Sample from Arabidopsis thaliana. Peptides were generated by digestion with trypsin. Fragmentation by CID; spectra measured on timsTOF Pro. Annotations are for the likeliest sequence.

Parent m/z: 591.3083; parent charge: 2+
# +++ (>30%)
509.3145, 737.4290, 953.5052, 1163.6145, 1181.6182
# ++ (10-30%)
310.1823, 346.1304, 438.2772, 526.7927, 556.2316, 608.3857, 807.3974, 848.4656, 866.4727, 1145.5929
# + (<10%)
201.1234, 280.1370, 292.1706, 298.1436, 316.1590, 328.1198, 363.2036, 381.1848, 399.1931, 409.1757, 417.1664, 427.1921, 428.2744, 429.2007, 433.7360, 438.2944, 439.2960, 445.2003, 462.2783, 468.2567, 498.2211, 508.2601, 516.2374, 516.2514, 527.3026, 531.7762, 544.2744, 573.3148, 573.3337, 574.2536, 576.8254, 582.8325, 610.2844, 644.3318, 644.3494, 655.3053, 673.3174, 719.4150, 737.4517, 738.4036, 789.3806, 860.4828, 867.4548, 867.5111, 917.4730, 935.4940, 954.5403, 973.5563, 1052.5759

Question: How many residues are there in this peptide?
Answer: The peptide has 10 residues.

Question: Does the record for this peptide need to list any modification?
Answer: No reportable modification.

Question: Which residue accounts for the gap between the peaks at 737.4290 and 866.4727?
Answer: Difference 129.0437, in line with glutamate (E) (residue mass 129.0426).

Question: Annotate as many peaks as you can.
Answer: 310.1823 = y2 +YK; 438.2772 = y3 +K; 509.3145 = y4 +A; 608.3857 = y5 +V; 737.4290 = y6 +E; 866.4727 = y7 +E; 433.7360 = y7^2+; 953.5052 = y8 +S; 1052.5759 = y9 +V; 526.7927 = y9^2+; 445.2003 = b4; 673.3174 = b6 +EV; 292.1706 = y2-H2O; 719.4150 = y6-H2O; 848.4656 = y7-H2O; 935.4940 = y8-H2O; 468.2567 = y8-H2O^2+; 298.1436 = b3-H2O; 427.1921 = b4-H2O; 556.2316 = b5-H2O; 655.3053 = b6-H2O; 201.1234 = a2; 1181.6182 = prec; 328.1198 = int SEE-H2O; 346.1304 = int SEE; 429.2007 = int EEVA; 462.2783 = int VAKY

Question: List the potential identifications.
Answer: EVSEEVAKYK (firm, 99%)

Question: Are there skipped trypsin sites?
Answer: 1, C-terminal to K8.

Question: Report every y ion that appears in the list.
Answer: y2, y3, y4, y5, y6, y7, y8 and y9.